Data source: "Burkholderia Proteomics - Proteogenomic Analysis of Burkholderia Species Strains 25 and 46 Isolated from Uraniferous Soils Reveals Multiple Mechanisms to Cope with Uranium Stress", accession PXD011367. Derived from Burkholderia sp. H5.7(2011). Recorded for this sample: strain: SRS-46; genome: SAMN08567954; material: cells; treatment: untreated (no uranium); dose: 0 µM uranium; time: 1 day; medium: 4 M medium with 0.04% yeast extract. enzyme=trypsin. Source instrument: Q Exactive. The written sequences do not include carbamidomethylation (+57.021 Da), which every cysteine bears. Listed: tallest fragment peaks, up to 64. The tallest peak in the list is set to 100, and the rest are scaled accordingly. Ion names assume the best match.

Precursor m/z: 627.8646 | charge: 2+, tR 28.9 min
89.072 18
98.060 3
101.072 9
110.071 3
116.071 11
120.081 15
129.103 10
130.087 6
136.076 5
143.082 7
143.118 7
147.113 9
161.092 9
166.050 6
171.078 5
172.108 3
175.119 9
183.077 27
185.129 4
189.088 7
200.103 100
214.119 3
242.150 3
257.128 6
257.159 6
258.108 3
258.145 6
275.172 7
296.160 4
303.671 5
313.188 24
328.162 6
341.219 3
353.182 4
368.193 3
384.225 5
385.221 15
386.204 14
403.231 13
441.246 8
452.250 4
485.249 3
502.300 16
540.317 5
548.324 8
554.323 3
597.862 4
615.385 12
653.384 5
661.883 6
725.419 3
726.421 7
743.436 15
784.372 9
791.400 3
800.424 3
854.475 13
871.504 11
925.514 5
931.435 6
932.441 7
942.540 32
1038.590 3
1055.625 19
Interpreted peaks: 147.113 y1 +K, 275.172 y2 +Q, 403.231 y3 +Q, 502.300 y4 +V, 615.385 y5 +L, 743.436 y6 +Q, 871.504 y7 +Q, 942.540 y8 +A, 1055.625 y9 +I, 200.103 b2 +AQ, 313.188 b3 +I, 384.225 b4 +A, 129.103 y1-18, 130.087 y1-17, 258.145 y2-17, 385.221 y3-18, 386.204 y3-17, 726.421 y6-17, 854.475 y7-17, 925.514 y8-17, 1038.590 y9-17, 183.077 b2-17, 296.160 b3-17, 172.108 a2, 185.129 internal IA, 242.150 internal QI, 257.128 internal QQ, 328.162 internal AQQ, 341.219 internal QLV, 441.246 internal QIAQ, 101.072 immonium Q
Peptide: AQIAQQLVQQK
Confidence: almost certain
Modifications: none | Chemical formula: C54H95N17O17 | Precursor mass error: +4.3 ppm | Explained intensity: 68% | Bond coverage: 9 of 10 | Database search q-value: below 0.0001 | Measured neutral mass: 1253.715 Da